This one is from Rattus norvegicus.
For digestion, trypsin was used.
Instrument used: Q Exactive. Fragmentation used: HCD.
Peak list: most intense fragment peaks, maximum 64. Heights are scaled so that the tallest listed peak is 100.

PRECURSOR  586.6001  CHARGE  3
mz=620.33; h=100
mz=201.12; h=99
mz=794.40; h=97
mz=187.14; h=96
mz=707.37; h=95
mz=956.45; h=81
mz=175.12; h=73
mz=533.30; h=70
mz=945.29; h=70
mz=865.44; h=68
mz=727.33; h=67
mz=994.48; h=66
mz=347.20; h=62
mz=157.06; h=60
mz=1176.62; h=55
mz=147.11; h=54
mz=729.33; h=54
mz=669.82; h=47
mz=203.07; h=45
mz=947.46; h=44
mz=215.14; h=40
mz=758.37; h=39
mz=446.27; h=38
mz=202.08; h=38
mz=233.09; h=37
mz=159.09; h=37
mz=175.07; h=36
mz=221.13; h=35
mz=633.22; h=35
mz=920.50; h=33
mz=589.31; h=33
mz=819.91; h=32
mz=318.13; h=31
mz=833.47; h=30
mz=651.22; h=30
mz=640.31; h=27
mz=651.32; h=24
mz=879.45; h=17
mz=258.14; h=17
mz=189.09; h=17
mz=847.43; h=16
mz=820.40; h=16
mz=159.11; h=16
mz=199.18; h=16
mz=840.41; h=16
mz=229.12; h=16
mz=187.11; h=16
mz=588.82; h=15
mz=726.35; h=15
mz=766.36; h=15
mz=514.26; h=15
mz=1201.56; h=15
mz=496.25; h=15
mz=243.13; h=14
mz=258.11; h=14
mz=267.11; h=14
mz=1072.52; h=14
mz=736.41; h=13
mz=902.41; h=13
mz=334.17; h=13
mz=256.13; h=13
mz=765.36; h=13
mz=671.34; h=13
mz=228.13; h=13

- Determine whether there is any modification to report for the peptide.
  Negative.

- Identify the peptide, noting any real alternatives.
  * SDSETMIEASSSSVATR - secure, 99%

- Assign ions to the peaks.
  y1 at 175.12 | y3 at 347.20 | y4 at 446.27 | y5 at 533.30 | y6 at 620.33 | y7 at 707.37 | y8 at 794.40 | y9 at 865.44 | y10 at 994.48 | b2 at 203.07 | b6 at 651.22 | y9-H2O at 847.43 | b6-H2O at 633.22 | a2 at 175.07 | int(SVA) at 258.14 | int(SET) at 318.13

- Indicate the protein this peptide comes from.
  DNA (cytosine-5)-methyltransferase 1 (Dnmt1, Q9Z330), residues 140 to 156.

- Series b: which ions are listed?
  b2 and b6.

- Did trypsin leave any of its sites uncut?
  The peptide contains none.